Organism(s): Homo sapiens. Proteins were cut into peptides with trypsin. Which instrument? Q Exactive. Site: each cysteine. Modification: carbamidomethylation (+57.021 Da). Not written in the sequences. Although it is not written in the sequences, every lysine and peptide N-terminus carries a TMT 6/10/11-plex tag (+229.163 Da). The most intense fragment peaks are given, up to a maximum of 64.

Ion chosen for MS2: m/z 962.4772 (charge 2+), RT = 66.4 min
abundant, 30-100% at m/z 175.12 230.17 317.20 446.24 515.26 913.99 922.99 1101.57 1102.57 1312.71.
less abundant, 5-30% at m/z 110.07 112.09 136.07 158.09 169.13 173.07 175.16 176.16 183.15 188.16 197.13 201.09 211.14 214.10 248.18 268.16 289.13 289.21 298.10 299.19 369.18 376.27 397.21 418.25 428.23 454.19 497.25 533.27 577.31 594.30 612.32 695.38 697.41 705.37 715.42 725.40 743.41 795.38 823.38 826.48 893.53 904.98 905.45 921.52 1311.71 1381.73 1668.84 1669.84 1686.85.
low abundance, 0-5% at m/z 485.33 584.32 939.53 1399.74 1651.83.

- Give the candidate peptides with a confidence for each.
  SES(+79.97)PIPVAEQGTLMR (secure)

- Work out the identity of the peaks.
  imm R-NH3 112.09, y1-NH3 158.09, y1 175.12, intact tag 230.17, PVA internal 268.16, y2-NH3 289.13, a1 289.21, b1 317.20, PVAE internal 397.21, a2 418.25, b2-H2O 428.23, b2 446.24, b3-H3PO4 515.26, y5 577.31, b4-H3PO4 612.32, y6 705.37, b5-H3PO4 725.40, a5 795.38, b5 823.38, y8 905.45, b7-H3PO4 921.52, y10 1101.57, y10+i 1102.57, y12 1311.71